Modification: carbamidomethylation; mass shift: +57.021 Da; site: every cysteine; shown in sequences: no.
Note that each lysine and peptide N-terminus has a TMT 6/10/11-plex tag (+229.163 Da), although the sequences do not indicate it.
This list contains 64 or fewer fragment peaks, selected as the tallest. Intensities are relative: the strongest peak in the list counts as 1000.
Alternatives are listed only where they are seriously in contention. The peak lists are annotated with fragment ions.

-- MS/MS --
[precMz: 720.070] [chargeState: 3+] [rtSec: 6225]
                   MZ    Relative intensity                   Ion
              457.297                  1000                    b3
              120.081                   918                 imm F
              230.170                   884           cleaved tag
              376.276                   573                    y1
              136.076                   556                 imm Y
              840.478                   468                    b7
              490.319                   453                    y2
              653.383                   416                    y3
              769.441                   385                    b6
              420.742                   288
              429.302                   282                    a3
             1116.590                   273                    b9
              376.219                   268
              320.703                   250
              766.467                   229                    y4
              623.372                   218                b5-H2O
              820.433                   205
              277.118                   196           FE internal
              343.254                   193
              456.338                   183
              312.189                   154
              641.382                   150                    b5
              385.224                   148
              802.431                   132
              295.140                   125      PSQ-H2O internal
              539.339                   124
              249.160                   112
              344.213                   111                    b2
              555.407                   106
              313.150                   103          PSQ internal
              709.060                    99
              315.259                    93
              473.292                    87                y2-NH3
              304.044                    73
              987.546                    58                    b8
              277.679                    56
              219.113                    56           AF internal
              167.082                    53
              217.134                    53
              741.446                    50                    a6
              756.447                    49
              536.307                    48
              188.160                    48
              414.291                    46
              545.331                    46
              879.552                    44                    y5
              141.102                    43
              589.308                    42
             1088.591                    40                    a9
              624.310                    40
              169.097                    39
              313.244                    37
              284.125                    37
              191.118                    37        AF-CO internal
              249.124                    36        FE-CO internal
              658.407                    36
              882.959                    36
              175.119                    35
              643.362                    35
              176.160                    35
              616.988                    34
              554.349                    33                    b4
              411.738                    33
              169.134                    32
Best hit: GGLPSQAFEYILYNK
Est. probability: 99%
Close rivals: none found
Modifications: only the fixed ones; Formula: C96[13C]8H158N20[15N]2O27; Calculated mass: 2157.1876 Da; Explained intensity: 70%; Bonds covered: 13 of 14; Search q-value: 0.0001; Protein match: Pro-cathepsin H (Ctsh, P49935); Location: 181-195; Observed mass: 2157.188 Da; Residues the ladder does not order: G1-G2

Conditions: The sample analysed here came from Mus musculus. Sample details: material: liver. Digestion was done with trypsin. Spectra from Q Exactive HF.